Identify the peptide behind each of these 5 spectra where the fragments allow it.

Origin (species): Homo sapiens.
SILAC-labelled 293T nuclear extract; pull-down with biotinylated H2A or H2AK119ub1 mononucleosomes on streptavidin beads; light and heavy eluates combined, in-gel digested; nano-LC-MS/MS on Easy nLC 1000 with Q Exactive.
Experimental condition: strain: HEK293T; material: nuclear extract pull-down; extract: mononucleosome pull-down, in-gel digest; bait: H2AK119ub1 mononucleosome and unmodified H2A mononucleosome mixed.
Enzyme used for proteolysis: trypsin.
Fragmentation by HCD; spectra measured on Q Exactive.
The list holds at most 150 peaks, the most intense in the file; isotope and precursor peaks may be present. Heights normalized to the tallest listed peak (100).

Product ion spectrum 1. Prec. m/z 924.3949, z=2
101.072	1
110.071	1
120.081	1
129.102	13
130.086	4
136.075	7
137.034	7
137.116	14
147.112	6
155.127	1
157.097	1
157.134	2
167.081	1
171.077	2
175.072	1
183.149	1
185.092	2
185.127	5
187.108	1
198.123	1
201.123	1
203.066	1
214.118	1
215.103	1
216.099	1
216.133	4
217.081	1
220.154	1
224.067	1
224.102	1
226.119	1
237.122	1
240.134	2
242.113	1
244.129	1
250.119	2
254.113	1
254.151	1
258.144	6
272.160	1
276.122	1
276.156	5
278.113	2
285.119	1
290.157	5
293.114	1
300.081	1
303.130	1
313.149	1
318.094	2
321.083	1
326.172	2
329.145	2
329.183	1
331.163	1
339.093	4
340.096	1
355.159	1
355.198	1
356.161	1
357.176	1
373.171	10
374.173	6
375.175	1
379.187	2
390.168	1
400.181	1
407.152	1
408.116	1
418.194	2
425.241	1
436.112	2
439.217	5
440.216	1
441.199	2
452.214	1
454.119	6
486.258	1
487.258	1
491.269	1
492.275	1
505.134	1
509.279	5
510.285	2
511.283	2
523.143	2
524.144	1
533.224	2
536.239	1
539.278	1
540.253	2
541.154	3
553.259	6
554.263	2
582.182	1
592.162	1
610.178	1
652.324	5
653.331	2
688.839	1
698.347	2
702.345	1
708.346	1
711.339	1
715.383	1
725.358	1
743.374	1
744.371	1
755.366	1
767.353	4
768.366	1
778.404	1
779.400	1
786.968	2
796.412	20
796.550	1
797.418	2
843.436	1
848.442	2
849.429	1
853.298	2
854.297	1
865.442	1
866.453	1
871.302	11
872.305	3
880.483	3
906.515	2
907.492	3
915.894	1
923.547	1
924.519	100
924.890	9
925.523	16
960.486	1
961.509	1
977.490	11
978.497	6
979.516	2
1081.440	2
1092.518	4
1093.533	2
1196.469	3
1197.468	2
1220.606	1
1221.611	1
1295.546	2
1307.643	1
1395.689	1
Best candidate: none found
Neutral mass: 1846.775 Da

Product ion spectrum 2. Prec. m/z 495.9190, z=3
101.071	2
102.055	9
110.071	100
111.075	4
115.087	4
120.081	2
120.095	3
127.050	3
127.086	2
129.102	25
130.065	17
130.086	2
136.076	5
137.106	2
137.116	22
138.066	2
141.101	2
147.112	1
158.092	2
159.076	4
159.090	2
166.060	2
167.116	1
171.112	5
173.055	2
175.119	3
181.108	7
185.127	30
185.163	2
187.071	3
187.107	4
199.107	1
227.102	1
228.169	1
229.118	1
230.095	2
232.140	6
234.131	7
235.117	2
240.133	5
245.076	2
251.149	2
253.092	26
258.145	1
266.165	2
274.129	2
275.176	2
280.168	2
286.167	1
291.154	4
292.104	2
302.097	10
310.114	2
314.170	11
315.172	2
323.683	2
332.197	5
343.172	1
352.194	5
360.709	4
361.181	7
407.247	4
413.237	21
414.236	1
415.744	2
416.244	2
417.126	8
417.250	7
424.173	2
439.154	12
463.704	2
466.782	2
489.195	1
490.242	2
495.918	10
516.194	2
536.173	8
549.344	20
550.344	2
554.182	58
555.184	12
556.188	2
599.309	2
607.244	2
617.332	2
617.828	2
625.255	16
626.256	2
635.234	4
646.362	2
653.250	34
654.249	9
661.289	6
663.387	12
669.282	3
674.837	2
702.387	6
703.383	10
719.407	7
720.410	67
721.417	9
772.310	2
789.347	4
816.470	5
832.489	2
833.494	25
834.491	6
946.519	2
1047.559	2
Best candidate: HDGEDVLGNK[Label:13C(6)15N(2)]VER[Label:13C(6)15N(4)] - secure
Chemical formula: C48[13C]12H98N14[15N]6O23; Neutral mass: 1484.735 Da
Matched peaks:
185.13 y1
314.17 y2
413.24 y3
549.34 y4
275.18 y4 2+
663.39 y5
332.20 y5 2+
720.41 y6
360.71 y6 2+
833.49 y7
417.25 y7 2+
466.78 y8 2+
617.33 y11 2+
674.84 y12 2+
253.09 b2
127.05 b2 2+
310.11 b3
439.15 b4
554.18 b5
653.25 b6
167.12 y1-H2O
646.36 y5-NH3
323.68 y5-NH3 2+
703.38 y6-NH3
352.19 y6-NH3 2+
816.47 y7-NH3
292.10 b3-H2O
536.17 b5-H2O
635.23 b6-H2O
625.26 a6
490.24 p-NH3 3+
495.92 p 3+
159.08 internal GE-CO
171.11 internal LG
173.06 internal DG
187.07 internal GE
229.12 internal VE
245.08 internal ED
302.10 internal DGE
407.25 internal GNK[Label:13C(6)15N(2)]V
417.13 internal DGED
102.06 Imm-E
110.07 Imm-H
111.08 Imm-H 13C
315.17 y2 13C
414.24 y3 13C
550.34 y4 13C
555.18 b5 13C
556.19 b5 13C2
617.83 y11 2+ 13C
626.26 a6 13C
654.25 b6 13C
721.42 y6 13C
834.49 y7 13C

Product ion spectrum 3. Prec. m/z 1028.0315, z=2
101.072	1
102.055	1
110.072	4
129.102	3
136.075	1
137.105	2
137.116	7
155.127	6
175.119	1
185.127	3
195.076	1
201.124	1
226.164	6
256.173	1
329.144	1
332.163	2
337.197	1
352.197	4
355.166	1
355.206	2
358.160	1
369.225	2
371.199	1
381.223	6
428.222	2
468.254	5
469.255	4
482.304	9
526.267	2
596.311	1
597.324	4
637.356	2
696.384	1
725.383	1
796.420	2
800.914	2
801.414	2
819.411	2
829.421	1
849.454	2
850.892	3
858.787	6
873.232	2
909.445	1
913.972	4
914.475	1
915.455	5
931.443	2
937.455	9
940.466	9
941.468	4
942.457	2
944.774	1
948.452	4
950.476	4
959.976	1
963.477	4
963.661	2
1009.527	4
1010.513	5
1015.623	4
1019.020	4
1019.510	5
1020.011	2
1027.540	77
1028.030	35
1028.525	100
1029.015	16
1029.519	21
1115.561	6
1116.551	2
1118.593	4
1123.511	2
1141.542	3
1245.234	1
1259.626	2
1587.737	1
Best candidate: LDELR[Label:13C(6)15N(4)]GQDEGK[Label:13C(6)15N(2)]AQELEAK[Label:13C(6)15N(2)] - secure
Chemical formula: C66[13C]18H141N17[15N]8O33; Neutral mass: 2054.048 Da
Matched peaks:
155.13 y1
226.16 y2
355.21 y3
597.32 y5
725.38 y6
796.42 y7
1118.59 y10
849.45 y15 2+
913.97 y16 2+
358.16 b3
637.36 b5
937.46 b8
1123.51 b10
1259.63 b11
1587.74 b14
915.46 b16 2+
137.12 y1-H2O
337.20 y3-H2O
942.46 b17-NH3 2+
201.12 a2
1019.02 p-H2O 2+
1028.03 p 2+
329.14 internal AQE
352.20 internal R[Label:13C(6)15N(4)]GQ
101.07 Imm-Q
102.06 Imm-E
914.48 y16 2+ 13C

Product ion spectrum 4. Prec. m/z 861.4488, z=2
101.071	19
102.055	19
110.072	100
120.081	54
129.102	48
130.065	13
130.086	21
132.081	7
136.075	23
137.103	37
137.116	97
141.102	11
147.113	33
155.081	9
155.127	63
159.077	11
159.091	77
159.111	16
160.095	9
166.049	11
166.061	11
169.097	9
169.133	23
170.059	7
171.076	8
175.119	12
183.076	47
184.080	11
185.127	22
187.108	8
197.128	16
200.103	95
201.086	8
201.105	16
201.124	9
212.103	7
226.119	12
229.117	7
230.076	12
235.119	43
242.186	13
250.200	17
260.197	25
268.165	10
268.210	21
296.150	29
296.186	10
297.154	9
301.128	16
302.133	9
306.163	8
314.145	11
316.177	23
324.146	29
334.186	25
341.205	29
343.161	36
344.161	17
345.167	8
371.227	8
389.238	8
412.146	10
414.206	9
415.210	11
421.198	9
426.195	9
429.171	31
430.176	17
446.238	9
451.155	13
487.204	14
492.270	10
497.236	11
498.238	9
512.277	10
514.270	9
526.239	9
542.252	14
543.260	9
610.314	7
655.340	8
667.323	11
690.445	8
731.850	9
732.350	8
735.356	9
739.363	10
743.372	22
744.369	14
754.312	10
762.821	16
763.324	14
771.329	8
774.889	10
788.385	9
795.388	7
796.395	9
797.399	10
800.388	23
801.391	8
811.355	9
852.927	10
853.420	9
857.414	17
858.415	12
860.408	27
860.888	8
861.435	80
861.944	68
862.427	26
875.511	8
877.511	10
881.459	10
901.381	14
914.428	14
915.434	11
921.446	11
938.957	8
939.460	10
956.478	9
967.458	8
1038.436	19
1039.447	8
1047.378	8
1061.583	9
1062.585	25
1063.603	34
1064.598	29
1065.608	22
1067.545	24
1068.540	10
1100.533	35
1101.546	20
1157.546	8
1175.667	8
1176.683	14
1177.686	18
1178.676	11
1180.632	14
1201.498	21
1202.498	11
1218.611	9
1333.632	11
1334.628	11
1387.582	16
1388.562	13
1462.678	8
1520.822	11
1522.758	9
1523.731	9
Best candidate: AQNDLIWNIKDELK and a sodium ion in place of a proton (+21.982 Da), position not fixed by the fragments - probable
Neutral mass: 1720.883 Da
Matched peaks:
147.11 y1
260.20 y2
389.24 y3
526.24 y4
881.46 y7
1067.55 y8
1180.63 y9
1522.76 y12
200.10 b2
314.15 b3
429.17 b4
542.25 b5
655.34 b6
1333.63 b11
667.32 b11 2+
1462.68 b12
731.85 b12 2+
788.39 b13 2+
129.10 y1-H2O
130.09 y1-NH3
242.19 y2-H2O
371.23 y3-H2O
183.08 b2-NH3
412.15 b4-NH3
852.93 p-NH3 2+
343.16 internal NDL
101.07 Imm-Q
102.06 Imm-E
159.09 Imm-W
160.10 Imm-W 13C
184.08 b2-NH3 13C
201.11 b2 13C
344.16 internal NDL 13C
345.17 internal NDL 13C2
430.18 b4 13C
543.26 b5 13C
732.35 b12 2+ 13C
1068.54 y8 13C
1334.63 b11 13C

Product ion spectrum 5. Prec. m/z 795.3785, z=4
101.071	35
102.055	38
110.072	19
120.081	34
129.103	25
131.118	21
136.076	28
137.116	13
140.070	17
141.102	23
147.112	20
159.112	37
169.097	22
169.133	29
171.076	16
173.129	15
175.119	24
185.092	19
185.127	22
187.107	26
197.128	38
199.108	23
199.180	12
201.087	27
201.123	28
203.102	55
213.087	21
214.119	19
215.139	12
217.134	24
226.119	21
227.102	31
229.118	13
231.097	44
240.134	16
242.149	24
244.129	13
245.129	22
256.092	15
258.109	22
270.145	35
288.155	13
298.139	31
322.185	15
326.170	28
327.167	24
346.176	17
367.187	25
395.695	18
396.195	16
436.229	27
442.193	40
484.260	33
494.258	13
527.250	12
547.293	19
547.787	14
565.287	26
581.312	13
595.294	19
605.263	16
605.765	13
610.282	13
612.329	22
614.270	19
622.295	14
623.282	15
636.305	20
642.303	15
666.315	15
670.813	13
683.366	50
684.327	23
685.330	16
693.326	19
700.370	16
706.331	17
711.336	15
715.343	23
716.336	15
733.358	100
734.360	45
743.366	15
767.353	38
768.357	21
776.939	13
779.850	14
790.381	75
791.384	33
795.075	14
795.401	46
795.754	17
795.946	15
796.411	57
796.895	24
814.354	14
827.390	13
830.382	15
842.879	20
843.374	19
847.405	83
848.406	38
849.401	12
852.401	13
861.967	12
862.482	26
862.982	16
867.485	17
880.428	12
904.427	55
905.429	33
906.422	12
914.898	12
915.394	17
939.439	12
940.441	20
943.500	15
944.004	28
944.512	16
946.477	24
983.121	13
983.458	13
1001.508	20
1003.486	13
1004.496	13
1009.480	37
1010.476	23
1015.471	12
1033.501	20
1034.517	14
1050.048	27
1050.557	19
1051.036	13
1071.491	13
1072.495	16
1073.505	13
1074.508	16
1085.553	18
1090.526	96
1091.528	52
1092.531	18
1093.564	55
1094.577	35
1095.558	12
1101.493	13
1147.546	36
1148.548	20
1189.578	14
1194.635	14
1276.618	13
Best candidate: TEQGGAH[Carbamidomethyl]FSVSSLAEGSVTSVGSVNPAENFR - outside chance; TEQGGAHFSVSSLAE[Carbamidomethyl]GSVTSVGSVNPAENFR - outside chance
Neutral mass: 3177.485 Da
Matched peaks, assuming the first:
175.12 y1
322.19 y2
436.23 y3
636.31 y5
733.36 y6
367.19 y6 2+
847.41 y7
946.48 y8
1033.50 y9
1090.53 y10
1189.58 y11
595.29 y11 2+
1276.62 y12
1147.55 y23 2+
231.10 b2
1071.49 b10
623.28 b12 2+
715.34 b14 2+
779.85 b15 2+
716.34 y6-NH3
830.38 y7-NH3
1072.50 y10-H2O
213.09 b2-H2O
614.27 b12-H2O 2+
670.81 b13-H2O 2+
706.33 b14-H2O 2+
842.88 b17-H2O 2+
203.10 a2
226.12 internal GSV-H2O
244.13 internal GSV
258.11 internal AEG
270.15 internal SSL-H2O
288.16 internal SSL
298.14 internal PAE
101.07 Imm-Q
102.06 Imm-E
110.07 Imm-H
120.08 Imm-F
734.36 y6 13C
843.37 b17-H2O 2+ 13C
848.41 y7 13C
849.40 y7 13C2
1073.51 y10-H2O 13C
1074.51 y10-H2O 13C2
1091.53 y10 13C
1092.53 y10 13C2